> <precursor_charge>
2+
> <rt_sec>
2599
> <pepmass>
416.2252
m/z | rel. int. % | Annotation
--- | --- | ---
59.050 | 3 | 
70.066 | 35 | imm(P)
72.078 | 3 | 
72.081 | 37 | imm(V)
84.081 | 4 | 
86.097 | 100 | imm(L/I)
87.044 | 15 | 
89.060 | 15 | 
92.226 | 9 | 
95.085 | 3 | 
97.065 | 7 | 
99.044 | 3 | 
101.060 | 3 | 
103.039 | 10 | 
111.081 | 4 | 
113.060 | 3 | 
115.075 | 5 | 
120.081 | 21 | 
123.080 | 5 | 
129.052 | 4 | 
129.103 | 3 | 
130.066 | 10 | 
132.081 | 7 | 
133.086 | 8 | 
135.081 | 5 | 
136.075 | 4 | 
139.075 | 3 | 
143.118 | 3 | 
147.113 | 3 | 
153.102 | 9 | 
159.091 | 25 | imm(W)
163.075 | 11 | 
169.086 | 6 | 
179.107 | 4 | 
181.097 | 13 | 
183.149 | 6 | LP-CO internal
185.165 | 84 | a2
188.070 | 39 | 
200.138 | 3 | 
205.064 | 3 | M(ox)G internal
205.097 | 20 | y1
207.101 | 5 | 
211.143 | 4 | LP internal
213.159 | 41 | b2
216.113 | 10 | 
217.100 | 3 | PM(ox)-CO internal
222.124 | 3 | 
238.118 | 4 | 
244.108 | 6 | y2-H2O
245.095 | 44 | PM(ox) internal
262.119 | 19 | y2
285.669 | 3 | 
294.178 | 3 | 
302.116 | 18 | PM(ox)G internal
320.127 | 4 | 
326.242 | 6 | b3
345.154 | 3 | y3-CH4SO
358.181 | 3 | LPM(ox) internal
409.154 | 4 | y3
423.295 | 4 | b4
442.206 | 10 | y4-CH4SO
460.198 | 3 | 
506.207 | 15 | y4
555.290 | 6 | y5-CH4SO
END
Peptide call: LVLPM(ox)GW
Estimated confidence: 98%
PTMs: oxidation on M5 | Precursor error: -0.2 ppm | Matched intensity: 64% | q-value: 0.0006 | Precursor neutral mass: 830.436 Da | Termini: one end was not made by the enzyme

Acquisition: organism=Drosophila melanogaster. Recorded for this sample: material: larval hemolymph; genotype: fat body Mgat2-V5-TurboID (Golgi-targeted); treatment: wing disc ablation. Proteolytic enzyme: trypsin. How were the spectra acquired? On Q Exactive, using HCD.